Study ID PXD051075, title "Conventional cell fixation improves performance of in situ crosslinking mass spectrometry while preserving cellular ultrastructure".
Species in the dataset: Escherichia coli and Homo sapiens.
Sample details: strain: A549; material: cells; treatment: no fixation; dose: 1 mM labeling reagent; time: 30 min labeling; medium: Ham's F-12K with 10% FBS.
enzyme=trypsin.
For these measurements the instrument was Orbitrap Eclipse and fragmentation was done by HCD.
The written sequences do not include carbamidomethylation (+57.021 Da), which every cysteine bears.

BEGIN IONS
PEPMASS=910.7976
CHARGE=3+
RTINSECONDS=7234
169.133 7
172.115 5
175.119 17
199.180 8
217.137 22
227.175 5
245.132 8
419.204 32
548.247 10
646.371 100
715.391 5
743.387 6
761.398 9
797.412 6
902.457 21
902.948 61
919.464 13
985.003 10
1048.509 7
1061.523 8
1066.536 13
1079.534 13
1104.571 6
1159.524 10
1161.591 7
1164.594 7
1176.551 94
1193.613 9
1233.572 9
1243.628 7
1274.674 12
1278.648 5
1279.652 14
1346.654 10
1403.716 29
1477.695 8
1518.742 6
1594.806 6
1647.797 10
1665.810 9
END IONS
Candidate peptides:
  MLTGPVYSQSTALTHKQSYYSIAK(prop) (confidence 0.30)
Fragment ions: {"217.137": "a2", "1066.536": "y18^2+", "985.003": "y17^2+", "245.132": "b2", "1164.594": "y20^2+", "1243.628": "y22^2+"}